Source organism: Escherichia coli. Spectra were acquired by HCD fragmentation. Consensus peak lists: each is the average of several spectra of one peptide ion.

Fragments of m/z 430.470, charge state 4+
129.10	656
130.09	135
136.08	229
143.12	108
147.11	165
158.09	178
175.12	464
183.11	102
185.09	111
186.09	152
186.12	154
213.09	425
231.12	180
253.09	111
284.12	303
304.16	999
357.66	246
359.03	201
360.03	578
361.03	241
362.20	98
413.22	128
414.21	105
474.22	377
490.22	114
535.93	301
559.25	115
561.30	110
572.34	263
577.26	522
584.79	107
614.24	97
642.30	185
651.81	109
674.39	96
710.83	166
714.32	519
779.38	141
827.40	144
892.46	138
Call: IGKHN[+0.9840]GGQVIHSADER
Posterior probability: 0.99
Other possibilities: none close
Modified residues: deamidation on N5
Elemental formula: C71H115N25O25
Calculated mass: 1717.8496 Da
Intensity explained: 54%
Bonds covered: 10 of 15
From protein: N-methyl-L-tryptophan oxidase (solA, P40874)
Position in protein: 260-275
Ions assigned:
175.12 → y1
304.16 → y2
490.22 → y4
577.26 → y5
714.32 → y6
357.66 → y6 2+
827.40 → y7
414.21 → y7 2+
584.79 → y11 2+
642.30 → y12 2+
710.83 → y13 2+
474.22 → y13 3+
535.93 → y15 3+
892.46 → b9
158.09 → y1-NH3
559.25 → y5-H2O
143.12 → a2
186.09 → int(GQ)
186.12 → int(GK)
253.09 → int(HN[+0.9840])